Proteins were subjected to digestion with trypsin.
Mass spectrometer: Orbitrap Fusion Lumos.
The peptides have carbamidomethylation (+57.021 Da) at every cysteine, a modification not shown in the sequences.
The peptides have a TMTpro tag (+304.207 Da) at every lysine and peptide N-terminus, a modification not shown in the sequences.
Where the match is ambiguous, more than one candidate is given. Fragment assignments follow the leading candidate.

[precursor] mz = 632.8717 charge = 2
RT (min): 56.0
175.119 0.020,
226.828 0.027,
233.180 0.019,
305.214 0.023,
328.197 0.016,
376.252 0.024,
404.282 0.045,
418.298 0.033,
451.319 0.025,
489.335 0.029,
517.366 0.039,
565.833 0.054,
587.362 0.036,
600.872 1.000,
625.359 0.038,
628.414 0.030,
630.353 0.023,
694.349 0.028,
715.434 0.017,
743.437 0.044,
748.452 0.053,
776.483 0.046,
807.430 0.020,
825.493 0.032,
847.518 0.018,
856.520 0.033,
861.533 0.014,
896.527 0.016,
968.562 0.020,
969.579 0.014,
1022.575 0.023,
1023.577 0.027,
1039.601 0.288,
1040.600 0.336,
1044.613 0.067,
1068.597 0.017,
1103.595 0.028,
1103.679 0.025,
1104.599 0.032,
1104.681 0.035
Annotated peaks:
| m/z | ion |
|---|---|
| 175.119 | y1 |
| 305.214 | whole tag |
| 328.197 | y3-NH3 |
| 376.252 | b1 |
| 600.872 | p-CH4SO^2 |
| 628.414 | y6 |
| 630.353 | b5-CH4SO |
| 694.349 | b5 |
| 743.437 | b6-CH4SO |
| 807.430 | b6 |
| 825.493 | y9-CH4SO |
| 856.520 | b7-CH4SO |
Peptide: AGGM[Oxidation]GLILGR, 85%; something else, 15%
Mods: oxidation on M4 | Molecular formula: C48[13C]7H98N14[15N]2O15S | Precursor mass error: -0.4 ppm | Matched intensity: 48% | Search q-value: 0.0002 | Stretches of unproven order: G2-M4, I7-G9